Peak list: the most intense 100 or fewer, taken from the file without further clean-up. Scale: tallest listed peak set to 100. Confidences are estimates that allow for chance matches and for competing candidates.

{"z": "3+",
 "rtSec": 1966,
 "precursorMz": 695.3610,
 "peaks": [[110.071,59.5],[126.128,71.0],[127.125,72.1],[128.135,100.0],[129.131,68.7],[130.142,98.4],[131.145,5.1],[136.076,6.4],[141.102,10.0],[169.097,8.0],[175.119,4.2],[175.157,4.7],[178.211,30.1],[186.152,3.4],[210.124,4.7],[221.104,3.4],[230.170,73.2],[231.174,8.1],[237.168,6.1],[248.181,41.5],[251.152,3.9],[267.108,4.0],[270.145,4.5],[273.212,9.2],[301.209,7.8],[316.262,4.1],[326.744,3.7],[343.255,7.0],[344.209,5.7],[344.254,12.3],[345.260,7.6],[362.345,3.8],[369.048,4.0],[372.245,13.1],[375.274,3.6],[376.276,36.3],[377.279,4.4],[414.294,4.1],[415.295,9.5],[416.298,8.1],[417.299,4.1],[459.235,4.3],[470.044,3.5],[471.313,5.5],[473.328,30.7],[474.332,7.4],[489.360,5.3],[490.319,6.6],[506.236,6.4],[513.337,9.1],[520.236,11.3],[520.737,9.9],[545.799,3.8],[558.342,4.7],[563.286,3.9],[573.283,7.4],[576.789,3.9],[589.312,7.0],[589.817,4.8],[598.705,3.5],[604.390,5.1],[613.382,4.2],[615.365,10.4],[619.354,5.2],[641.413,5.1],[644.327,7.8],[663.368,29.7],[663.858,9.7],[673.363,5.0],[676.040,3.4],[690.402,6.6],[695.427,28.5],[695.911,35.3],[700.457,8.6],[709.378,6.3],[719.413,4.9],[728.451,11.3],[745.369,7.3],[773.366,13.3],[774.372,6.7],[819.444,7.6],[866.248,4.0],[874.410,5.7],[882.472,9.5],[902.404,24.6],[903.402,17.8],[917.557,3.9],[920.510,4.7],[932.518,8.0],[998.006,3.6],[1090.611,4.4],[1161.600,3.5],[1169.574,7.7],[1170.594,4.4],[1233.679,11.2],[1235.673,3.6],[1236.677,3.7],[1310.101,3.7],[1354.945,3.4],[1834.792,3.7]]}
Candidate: (+229.16)-NDNAEEHLLEAENK(+229.16), probability 0.99
Calculated monoisotopic mass: 2083.0588 Da
Mass error: +1.2 ppm
Precursor neutral mass: 2083.061 Da
What each peak is:
  128.135 reporter
  130.142 reporter
  230.170 whole tag
  127.125 reporter
  126.128 reporter
  129.131 reporter
  110.071 immonium H
  376.276 y1
  902.404 b6
  903.402 b6+i
  773.366 b5
  520.236 b7^2
  520.737 b7^2+i
  231.174 whole tag+i
  932.518 y6
  644.327 b4
  819.444 y5
  573.283 b3
  745.369 a5
  774.372 b5+i
  490.319 y2
  690.402 y4
  874.410 a6
  344.209 b1
  619.354 y3
  131.145 reporter
  673.363 y4-17
  377.279 y1+i
  459.235 b2
  576.789 b8^2

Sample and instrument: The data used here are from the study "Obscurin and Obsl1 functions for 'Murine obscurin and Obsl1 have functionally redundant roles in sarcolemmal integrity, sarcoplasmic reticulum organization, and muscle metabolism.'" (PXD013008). The sample originates from Mus musculus. Sample conditions: run type: fraction series; material: soleus muscle. Cleavage enzyme: trypsin. Recorded with HCD fragmentation (instrument: LTQ Orbitrap Elite).